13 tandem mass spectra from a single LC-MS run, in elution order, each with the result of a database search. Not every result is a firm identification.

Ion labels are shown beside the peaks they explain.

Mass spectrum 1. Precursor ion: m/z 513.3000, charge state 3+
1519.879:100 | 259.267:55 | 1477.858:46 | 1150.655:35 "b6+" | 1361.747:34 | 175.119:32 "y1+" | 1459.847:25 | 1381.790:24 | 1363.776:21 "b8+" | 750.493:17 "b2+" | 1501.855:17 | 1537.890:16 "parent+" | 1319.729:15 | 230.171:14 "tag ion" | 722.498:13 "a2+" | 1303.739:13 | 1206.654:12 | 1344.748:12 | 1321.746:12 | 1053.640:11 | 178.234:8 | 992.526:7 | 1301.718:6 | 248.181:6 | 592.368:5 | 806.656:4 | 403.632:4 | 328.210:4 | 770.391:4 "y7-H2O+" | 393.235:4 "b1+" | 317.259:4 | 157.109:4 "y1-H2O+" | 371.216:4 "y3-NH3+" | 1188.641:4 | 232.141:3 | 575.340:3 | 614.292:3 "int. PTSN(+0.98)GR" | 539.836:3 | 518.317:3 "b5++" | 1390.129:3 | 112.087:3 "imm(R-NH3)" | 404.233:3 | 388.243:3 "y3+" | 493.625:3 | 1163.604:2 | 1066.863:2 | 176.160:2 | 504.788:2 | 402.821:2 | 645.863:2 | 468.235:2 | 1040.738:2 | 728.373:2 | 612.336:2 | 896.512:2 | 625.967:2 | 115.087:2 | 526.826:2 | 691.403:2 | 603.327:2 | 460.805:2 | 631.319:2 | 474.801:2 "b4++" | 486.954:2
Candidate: (+229.16)-YK(+229.16)PTSN(+0.98)GRR
Probability correct: 0.60
Other possibilities: another sequence or form [0.40]

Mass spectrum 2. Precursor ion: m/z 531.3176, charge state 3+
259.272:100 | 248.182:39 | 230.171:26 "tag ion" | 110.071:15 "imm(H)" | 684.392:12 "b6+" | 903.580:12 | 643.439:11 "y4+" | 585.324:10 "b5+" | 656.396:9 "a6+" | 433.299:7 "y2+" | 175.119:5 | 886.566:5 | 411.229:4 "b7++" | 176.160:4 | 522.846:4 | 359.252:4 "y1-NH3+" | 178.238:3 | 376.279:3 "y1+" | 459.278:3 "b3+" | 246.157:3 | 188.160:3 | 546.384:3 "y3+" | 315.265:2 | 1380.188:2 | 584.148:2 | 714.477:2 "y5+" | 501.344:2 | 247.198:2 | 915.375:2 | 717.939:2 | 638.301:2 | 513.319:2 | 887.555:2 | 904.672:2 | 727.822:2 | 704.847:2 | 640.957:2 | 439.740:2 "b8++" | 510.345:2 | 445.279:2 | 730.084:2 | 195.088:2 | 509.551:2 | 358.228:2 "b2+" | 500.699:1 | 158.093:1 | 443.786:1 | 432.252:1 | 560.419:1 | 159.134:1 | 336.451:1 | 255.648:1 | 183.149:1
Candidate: (+229.16)-AGTS(-18.01)GVHGAPLGK(+229.16)
Probability correct: 0.85
Other possibilities: another sequence or form [0.15]
Matched intensity: 33% | Bond coverage: 10 of 12 | Species: Bacillus subtilis | Residues the ladder does not order: A1-G2, S4-G5

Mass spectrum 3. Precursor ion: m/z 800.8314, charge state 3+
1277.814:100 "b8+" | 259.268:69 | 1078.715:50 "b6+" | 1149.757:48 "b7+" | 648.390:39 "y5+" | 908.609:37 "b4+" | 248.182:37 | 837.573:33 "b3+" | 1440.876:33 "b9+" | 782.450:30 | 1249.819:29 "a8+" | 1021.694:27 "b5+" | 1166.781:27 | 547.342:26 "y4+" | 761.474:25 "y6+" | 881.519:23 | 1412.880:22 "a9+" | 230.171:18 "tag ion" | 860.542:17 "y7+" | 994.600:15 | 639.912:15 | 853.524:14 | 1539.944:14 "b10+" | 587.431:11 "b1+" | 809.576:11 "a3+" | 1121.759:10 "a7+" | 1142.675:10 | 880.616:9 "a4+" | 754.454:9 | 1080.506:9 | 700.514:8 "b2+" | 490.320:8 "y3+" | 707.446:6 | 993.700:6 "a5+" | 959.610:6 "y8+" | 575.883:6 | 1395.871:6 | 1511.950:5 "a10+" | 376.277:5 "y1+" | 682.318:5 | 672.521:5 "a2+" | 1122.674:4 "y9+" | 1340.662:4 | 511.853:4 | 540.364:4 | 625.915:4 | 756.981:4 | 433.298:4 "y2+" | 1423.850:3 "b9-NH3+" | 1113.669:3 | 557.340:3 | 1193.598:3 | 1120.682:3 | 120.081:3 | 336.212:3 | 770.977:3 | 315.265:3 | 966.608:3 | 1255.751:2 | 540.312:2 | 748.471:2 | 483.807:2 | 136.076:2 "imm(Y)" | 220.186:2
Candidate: (+229.16)-K(+229.16)IHALGAQYVVITGGGK(+229.16) isolated at M+1
Probability correct: 0.99
Matched intensity: 65% | Bond coverage: 16 of 16 | Species: Bacillus subtilis | Residues the ladder does not order: none

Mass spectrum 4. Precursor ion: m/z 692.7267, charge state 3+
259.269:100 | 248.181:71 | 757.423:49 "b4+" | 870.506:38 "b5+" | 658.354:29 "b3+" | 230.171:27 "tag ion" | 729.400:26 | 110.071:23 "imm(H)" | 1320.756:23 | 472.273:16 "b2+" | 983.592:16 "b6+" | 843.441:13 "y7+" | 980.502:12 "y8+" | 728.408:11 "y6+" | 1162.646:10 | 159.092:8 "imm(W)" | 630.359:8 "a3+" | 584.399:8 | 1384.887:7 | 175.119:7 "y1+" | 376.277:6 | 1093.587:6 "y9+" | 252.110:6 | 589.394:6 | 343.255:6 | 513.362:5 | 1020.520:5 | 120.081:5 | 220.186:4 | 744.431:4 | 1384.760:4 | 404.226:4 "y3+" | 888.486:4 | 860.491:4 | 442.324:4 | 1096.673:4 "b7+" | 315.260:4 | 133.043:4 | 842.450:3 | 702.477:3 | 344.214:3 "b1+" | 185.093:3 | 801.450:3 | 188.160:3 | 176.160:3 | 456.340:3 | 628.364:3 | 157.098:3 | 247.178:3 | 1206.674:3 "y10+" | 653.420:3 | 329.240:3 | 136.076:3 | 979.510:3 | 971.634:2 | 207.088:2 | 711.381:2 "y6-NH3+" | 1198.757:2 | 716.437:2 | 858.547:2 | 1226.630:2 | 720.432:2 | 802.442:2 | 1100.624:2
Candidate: (+229.16)-NQWVIIIHN(+0.98)PVQTQR
Probability correct: 0.85
Other possibilities: (+229.16)-NQWVIIIHNPVQ(+0.98)TQR [0.10]
Same sequence; the site is what is uncertain.
Matched intensity: 43% | Bond coverage: 11 of 14 | Species: Bacillus subtilis | Residues the ladder does not order: P10-Q12, T13-Q14

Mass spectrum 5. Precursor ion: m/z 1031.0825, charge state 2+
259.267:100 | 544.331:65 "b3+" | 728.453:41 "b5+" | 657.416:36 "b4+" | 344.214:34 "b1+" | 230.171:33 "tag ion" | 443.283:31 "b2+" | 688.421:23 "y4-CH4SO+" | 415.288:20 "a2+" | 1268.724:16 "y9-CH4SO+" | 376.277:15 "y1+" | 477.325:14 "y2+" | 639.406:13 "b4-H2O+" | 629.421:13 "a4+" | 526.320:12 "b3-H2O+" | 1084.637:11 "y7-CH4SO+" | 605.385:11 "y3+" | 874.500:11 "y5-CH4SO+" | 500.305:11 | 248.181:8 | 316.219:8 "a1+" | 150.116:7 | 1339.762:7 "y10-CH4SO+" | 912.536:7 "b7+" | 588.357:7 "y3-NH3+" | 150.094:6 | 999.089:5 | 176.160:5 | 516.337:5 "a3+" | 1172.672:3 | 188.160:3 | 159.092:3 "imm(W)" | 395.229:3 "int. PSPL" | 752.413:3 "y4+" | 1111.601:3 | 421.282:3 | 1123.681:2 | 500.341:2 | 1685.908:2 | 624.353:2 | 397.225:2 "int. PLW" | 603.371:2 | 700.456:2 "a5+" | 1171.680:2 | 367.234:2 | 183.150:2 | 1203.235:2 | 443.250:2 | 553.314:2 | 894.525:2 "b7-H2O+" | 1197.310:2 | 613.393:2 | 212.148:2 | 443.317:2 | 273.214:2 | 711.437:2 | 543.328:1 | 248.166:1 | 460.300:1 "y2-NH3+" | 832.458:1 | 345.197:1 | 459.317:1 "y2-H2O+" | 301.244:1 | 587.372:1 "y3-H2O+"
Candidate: (+229.16)-NVTIAPSPLWM(+15.99)QTK(+229.16) isolated at M+1
Probability correct: 0.95
Matched intensity: 70% | Bond coverage: 10 of 13 | Species: Bacillus subtilis | Residues the ladder does not order: P6-S7, P8-W10

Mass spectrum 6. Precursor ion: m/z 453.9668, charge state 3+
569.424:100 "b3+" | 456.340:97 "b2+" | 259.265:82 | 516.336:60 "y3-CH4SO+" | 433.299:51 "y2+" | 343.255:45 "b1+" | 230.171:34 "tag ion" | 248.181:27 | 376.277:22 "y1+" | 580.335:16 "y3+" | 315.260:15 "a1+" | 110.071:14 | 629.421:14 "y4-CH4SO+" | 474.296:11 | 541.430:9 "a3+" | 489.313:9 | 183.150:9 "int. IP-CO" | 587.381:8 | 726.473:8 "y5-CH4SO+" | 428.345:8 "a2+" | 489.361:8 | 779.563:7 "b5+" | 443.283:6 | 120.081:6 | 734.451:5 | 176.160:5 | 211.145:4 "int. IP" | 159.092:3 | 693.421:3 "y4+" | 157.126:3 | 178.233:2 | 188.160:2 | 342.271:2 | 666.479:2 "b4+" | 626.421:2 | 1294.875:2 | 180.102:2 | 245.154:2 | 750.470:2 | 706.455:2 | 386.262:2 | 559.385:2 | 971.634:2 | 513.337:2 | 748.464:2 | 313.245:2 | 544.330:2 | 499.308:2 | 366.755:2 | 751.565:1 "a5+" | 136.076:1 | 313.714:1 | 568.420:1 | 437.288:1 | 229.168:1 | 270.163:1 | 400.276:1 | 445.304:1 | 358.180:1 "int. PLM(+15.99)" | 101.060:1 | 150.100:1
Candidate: (+229.16)-IIIPLM(+15.99)GK(+229.16) isolated at M+1
Probability correct: 0.99
Matched intensity: 69% | Bond coverage: 7 of 7 | Species: Bacillus subtilis | Residues the ladder does not order: none

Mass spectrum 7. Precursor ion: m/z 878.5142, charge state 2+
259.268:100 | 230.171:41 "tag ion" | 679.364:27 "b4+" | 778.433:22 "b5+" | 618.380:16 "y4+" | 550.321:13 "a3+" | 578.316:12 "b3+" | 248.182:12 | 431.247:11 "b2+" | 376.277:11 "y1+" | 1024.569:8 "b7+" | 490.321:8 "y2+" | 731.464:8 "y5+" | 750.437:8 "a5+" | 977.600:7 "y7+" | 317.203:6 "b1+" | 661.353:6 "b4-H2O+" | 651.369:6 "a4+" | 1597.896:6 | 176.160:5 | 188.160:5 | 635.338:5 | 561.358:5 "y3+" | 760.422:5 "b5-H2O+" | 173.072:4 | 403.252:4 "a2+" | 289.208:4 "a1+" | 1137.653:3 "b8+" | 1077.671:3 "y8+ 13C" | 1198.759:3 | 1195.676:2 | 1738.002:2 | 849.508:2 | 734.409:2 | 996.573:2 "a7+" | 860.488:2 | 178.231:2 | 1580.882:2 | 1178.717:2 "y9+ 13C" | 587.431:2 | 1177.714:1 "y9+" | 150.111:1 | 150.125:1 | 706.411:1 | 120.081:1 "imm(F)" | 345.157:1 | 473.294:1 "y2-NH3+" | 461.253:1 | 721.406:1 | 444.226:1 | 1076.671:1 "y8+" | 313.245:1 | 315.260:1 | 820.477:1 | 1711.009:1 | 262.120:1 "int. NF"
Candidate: (+229.16)-SNFTVVFLGANK(+229.16) isolated at M+1
Probability correct: 0.99
Matched intensity: 59% | Bond coverage: 10 of 11 | Species: Bacillus subtilis | Residues the ladder does not order: V6-F7

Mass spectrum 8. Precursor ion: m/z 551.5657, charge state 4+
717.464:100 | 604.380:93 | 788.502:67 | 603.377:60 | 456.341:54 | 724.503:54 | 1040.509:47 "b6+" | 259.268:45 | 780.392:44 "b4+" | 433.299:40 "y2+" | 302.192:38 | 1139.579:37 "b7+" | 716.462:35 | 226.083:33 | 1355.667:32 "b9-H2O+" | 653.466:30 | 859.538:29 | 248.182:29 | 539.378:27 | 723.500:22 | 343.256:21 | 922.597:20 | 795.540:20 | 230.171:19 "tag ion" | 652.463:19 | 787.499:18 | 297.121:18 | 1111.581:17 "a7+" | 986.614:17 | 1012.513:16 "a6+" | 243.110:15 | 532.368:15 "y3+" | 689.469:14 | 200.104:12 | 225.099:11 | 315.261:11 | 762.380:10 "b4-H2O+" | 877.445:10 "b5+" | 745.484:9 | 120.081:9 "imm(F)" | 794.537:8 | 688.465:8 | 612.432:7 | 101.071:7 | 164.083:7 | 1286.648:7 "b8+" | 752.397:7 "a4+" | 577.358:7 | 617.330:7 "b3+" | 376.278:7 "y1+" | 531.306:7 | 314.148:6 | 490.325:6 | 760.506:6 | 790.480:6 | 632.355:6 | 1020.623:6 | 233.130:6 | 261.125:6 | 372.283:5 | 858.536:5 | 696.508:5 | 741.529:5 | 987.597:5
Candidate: (+229.16)-YHSYPYVFSLLAVGK(+229.16) isolated at M+1
Probability correct: 0.99
Matched intensity: 23% | Bond coverage: 9 of 14 | Species: Bacillus subtilis | Residues the ladder does not order: Y1-S3, S9-A12

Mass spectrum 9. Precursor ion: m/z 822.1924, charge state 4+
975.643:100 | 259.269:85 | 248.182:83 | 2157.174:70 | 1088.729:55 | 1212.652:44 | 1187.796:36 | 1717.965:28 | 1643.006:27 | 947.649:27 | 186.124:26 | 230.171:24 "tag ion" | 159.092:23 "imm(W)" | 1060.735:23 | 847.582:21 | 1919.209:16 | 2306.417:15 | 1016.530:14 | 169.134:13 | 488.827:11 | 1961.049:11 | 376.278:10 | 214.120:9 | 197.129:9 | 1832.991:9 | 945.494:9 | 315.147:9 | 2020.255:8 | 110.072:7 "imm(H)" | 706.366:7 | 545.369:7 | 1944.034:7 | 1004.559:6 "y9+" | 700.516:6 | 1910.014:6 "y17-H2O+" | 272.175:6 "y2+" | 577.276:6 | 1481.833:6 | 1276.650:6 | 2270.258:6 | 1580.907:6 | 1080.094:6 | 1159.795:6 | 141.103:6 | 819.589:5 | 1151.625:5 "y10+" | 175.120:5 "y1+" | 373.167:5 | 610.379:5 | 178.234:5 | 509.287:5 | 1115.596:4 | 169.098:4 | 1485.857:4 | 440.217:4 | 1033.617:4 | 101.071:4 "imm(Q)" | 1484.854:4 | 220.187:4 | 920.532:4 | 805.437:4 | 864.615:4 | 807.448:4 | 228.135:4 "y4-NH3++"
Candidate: (+229.16)-NVTSQGIGAWIPVQDHVTFGFQLSSLPR isolated at M+2
Probability correct: 0.50
Other possibilities: another sequence or form [0.50]

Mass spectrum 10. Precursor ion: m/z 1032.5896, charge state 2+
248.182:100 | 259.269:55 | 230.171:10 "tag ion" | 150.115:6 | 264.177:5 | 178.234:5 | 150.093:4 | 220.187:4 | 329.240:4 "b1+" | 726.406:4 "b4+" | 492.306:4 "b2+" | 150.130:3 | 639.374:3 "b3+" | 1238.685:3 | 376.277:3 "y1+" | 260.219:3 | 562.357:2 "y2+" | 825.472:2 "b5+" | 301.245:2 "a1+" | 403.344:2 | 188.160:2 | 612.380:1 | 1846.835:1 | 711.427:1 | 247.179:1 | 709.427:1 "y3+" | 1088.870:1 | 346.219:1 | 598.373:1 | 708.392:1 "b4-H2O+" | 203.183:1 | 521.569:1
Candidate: (+229.16)-VYFSVPSGSLSFWK(+229.16) isolated at M+2
Probability correct: 0.90
Matched intensity: 15% | Bond coverage: 8 of 13 | Species: Bacillus subtilis | Residues the ladder does not order: P6-S11

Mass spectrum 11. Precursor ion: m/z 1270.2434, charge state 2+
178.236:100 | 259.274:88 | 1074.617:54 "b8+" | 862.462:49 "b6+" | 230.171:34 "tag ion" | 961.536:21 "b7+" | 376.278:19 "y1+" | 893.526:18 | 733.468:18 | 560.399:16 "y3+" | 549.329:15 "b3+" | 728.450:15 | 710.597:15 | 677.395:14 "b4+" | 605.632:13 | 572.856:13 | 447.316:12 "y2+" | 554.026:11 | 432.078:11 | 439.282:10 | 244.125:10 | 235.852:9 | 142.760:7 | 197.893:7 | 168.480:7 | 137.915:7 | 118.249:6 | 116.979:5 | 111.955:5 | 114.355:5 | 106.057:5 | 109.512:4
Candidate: (+229.16)-VGYQGQVLPILLASYM(+15.99)LAK(+229.16) isolated at M+1
Probability correct: 0.85
Other possibilities: another sequence or form [0.15]
Matched intensity: 38% | Bond coverage: 8 of 18 | Species: Bacillus subtilis | Residues the ladder does not order: V1-Y3, G5-Q6, P9-M16

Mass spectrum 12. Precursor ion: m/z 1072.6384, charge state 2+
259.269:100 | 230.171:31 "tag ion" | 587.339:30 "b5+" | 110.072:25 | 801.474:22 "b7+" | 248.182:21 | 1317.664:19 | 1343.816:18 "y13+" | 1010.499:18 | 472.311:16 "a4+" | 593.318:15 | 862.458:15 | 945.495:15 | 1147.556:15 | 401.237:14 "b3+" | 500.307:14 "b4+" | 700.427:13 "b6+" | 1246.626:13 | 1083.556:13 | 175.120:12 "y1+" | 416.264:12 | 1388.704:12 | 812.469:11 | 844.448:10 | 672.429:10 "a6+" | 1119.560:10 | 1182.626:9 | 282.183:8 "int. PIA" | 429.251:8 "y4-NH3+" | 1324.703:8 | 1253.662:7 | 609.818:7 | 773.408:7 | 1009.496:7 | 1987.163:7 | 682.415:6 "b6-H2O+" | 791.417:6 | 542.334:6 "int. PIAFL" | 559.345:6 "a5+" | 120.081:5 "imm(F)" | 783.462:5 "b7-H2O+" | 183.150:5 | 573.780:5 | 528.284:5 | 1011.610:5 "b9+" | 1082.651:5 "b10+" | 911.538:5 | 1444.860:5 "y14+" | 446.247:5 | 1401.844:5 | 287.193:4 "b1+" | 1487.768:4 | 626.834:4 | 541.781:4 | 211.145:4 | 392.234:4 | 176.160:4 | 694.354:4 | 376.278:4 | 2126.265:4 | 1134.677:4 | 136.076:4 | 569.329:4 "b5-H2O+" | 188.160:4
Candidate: (+229.16)-GGGVSITPIAFLIVGSTGIR
Probability correct: 0.90
Matched intensity: 35% | Bond coverage: 9 of 19 | Species: Bacillus subtilis | Cleavage: one end was not made by the enzyme | Residues the ladder does not order: P8-I9, F11-I19

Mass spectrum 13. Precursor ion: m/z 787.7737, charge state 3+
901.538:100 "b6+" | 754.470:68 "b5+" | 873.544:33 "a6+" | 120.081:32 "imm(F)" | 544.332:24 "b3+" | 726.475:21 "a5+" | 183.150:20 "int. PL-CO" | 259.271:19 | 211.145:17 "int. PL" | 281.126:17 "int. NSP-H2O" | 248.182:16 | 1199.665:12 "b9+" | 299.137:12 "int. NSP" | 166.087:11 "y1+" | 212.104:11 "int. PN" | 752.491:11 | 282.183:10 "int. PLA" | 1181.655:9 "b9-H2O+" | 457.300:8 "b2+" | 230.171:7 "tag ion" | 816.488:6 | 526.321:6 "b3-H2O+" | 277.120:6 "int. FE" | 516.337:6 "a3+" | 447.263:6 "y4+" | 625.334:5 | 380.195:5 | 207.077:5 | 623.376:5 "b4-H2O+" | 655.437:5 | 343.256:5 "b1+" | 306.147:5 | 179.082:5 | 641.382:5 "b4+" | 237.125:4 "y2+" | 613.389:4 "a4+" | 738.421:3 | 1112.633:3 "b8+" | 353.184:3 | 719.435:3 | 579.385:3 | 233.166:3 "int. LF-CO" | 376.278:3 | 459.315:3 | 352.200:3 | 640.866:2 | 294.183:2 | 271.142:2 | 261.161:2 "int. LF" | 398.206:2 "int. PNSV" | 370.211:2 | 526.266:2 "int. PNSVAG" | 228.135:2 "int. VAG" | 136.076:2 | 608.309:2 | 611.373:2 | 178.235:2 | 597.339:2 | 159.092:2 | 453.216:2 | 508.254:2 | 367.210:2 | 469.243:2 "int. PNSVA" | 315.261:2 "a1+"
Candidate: (+229.16)-LNSPLFPNSVAGVIFEPLAF
Probability correct: 0.99
Matched intensity: 79% | Bond coverage: 11 of 19 | Species: Bacillus subtilis | Cleavage: one end was not made by the enzyme | Residues the ladder does not order: P7-N8, V10-E16, P17-L18

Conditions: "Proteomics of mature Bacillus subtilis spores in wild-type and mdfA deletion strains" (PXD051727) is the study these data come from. Organism: Bacillus subtilis PY79. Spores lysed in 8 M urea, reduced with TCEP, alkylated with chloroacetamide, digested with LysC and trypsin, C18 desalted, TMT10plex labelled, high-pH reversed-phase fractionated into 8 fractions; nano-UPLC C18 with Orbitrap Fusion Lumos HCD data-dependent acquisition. Sample details: strain: PY79; material: mature spores; extract: high pH reversed-phase peptide fraction; fraction: 8. The peptides come from proteins digested with trypsin.